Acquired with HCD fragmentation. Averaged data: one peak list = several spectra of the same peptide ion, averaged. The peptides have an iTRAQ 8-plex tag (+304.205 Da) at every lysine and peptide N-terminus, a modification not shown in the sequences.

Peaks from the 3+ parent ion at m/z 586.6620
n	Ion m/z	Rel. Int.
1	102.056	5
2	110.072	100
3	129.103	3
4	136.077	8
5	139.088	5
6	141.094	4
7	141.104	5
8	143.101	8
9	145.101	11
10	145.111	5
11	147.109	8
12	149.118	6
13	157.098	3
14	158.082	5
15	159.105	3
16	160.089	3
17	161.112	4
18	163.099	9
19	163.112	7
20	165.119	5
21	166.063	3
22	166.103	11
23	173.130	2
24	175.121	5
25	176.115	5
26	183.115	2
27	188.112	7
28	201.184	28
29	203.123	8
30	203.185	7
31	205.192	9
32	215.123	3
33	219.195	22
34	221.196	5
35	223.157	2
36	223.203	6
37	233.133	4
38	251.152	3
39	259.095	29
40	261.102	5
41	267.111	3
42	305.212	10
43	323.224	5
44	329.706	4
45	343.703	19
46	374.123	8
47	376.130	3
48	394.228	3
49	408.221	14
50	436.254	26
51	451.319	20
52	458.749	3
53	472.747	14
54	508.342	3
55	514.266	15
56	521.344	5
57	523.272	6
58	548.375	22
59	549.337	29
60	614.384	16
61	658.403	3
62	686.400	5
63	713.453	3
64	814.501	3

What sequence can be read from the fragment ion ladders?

The precursor's neutral mass is 1756.964 Da, given m/z 586.6620 and charge 3+.

Stepping through the y ions from the C-terminus, beginning from water plus a proton (19.018):
y1 451.319: +432.301 = K(+304.21)
y2 614.384: +163.065 = Y
y3 713.453: +99.069 = V
y4 814.501: +101.048 = T
End of the y ladder to MH+: 943.47 = a stretch that the mass alone does not identify

Series: b; read from: N-terminus; start: a proton (1.007):
b1 436.254: +435.247 = M with the terminal +304.21
b2 549.337: +113.083 = L/I
b3 686.400: +137.063 = H

Across the two ladders, b 686.400 to the complement of y 814.501: 258.08 = a gap consistent with E + E

Putting the steps together: MLH[258.08]TVYK. This is not a full sequence. L = Leu or Ile.

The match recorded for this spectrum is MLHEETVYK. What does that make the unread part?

258.08 Da is EE, whose residues add up to 258.085.
Total: 1756.964 Da calculated, 1756.964 Da from the precursor.

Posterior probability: 99%
Matched peaks: 451.319 = y1+; 614.384 = y2+; 713.453 = y3+; 814.501 = y4+; 436.254 = b1+; 549.337 = b2+; 686.400 = b3+; 343.703 = b3++; 408.221 = b4++; 472.747 = b5++; 523.272 = b6++; 514.266 = b6-H2O++; 521.344 = a2+; 658.403 = a3+; 223.157 = int LH-CO; 251.152 = int LH; 259.095 = int EE; 267.111 = int HE; 102.056 = E immonium; 110.072 = H immonium; 136.077 = Y immonium; 305.212 = cleaved tag